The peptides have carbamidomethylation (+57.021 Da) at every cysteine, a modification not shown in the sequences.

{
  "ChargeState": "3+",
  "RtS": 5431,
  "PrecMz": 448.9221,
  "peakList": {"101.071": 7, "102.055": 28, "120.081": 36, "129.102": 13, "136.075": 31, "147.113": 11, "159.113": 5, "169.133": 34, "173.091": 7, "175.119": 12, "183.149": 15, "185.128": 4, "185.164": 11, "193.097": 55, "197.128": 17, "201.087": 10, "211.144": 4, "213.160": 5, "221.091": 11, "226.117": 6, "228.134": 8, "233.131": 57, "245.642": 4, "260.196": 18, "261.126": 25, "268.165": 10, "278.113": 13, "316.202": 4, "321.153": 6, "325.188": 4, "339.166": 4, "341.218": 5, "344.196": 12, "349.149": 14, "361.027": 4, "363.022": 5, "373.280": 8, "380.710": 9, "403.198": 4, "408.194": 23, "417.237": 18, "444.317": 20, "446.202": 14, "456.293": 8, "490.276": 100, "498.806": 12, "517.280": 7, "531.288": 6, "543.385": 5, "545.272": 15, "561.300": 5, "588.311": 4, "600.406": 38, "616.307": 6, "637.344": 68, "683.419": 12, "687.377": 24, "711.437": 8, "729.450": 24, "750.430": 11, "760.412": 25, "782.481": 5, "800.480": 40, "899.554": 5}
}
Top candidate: GYGAPVAEGVAILK (0.99)
Mods: none; Elemental formula: C62H101N15O18; Calculated monoisotopic mass: 1343.7449 Da; Matched intensity: 42%; Bonds covered: 12 of 13
Peak annotations: y1 +K at 147.113, y2 +L at 260.196, y3 +I at 373.280, y4 +A at 444.317, y5 +V at 543.385, y6 +G at 600.406, y7 +E at 729.450, y8 +A at 800.480, y9 +V at 899.554, y10++ +P at 498.806, b2 +GY at 221.091, b3 +G at 278.113, b4 +A at 349.149, b5 +P at 446.202, b6 +V at 545.272, b7 +A at 616.307, y1-H2O at 129.102, y7-H2O at 711.437, y8-H2O at 782.481, a2 at 193.097, a4 at 321.153, a7 at 588.311, int(GAP) at 226.117, int(GVA) at 228.134, int(APV) at 268.165, int(GAPV) at 325.188, int(GVAI) at 341.218, Imm-E at 102.055, Imm-Y at 136.075
Probable second peptide in the scan: M[Oxidation]LFPFAR (2+), giving y1 at 175.119, b2 at 261.126, b3 at 408.194, y4 at 490.276, y5 at 637.344, y6 at 750.430

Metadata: Proteins were cut into peptides with trypsin. Instrument and fragmentation method: Orbitrap Exploris 480, HCD.